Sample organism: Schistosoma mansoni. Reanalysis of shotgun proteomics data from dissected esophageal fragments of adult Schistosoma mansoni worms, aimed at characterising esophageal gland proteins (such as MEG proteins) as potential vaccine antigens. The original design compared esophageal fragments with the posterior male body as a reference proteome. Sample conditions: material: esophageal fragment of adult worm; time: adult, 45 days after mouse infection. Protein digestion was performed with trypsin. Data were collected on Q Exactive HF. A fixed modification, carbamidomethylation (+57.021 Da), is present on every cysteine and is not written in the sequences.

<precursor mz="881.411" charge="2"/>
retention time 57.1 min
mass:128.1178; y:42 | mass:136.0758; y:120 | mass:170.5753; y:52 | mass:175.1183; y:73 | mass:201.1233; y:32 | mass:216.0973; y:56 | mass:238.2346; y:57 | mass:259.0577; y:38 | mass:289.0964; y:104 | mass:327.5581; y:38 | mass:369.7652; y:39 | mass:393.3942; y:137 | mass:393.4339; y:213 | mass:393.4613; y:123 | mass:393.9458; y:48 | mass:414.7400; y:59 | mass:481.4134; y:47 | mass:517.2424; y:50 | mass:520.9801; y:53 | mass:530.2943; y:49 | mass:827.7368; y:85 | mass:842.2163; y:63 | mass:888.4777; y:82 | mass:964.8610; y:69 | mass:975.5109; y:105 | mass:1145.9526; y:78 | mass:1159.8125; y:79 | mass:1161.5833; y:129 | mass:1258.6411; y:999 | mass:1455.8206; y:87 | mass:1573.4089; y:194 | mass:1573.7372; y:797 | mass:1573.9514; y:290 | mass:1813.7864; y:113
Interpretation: NTCQPWSIDASEVVR
Assignment confidence: 90%
Alternatives: none
PTMs: only the fixed ones
Formula: C74H116N22O26S
Monoisotopic mass: 1760.8152 Da
Matched intensity: 31%
Backbone bonds with an ion: 6 of 14
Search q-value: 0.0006
Measured neutral mass: 1760.807 Da
Order not shown by the fragments: N1-T2, C3-Q4, I8-V14
Assigned peaks: 1258.6411 [y11]; 1161.5833 [y10]; 975.5109 [y9]; 888.4777 [y8]; 175.1183 [y1]; 216.0973 [b2]